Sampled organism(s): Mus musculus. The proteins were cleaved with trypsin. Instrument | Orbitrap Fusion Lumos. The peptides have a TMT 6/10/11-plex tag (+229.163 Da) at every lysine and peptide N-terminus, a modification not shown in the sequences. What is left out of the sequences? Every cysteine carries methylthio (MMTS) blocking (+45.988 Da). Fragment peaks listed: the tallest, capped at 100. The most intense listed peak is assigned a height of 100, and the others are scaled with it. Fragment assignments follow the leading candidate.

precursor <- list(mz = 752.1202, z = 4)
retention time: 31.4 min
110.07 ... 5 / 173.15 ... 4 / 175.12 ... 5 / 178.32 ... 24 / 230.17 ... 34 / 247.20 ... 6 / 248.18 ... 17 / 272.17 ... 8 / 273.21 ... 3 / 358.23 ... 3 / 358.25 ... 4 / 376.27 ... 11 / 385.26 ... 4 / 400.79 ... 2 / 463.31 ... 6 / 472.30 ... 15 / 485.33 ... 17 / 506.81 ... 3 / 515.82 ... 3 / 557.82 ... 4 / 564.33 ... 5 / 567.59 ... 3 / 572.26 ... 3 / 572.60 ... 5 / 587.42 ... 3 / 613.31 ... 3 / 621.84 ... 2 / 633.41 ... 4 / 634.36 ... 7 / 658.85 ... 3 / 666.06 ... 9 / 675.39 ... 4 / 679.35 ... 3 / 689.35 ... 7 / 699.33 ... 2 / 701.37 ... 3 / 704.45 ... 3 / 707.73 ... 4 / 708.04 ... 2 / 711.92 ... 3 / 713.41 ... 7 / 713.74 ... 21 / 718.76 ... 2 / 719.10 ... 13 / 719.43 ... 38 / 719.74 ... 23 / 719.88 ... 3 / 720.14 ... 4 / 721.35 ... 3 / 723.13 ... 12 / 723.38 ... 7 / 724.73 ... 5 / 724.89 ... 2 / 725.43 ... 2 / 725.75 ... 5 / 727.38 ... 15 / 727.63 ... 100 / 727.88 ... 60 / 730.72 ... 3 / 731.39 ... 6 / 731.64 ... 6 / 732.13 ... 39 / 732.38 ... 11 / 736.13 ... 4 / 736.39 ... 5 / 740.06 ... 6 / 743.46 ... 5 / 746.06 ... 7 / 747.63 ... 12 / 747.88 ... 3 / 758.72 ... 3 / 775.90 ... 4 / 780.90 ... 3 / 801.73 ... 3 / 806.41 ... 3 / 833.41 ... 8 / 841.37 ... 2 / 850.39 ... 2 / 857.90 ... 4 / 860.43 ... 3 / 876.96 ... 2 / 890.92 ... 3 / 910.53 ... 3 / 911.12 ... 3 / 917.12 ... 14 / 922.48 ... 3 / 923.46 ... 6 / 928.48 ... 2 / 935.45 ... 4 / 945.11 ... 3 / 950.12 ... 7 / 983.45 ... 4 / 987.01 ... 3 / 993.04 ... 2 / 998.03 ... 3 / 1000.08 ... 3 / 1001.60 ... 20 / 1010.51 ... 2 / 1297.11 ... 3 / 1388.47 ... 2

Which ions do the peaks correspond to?
* 230.17 = tag ion
* 358.23 = b1
* 358.25 = b2(2+)
* 376.27 = y1
* 472.30 = b4(2+)
* 506.81 = b5-H3PO4(2+)
* 564.33 = b6-H3PO4(2+)
* 613.31 = b6(2+)
* 621.84 = b7-H3PO4(2+)
* 634.36 = y3
* 679.35 = b8-H3PO4(2+)
* 727.63 = parent-H3PO4(4+)
* 727.88 = parent-H3PO4(4+) isotope
* 775.90 = y9(2+)
* 806.41 = y5
* 833.41 = y10(2+)
* 890.92 = y11(2+)
* 935.45 = y6

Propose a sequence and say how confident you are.
1) QKIDS[+79.9663]DDDEEKEGDEEK | 99%

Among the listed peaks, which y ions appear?
y1, y3, y5, y6, y9, y10 and y11.

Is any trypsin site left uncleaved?
No cut occurred after K2 and K11, so the count is 2.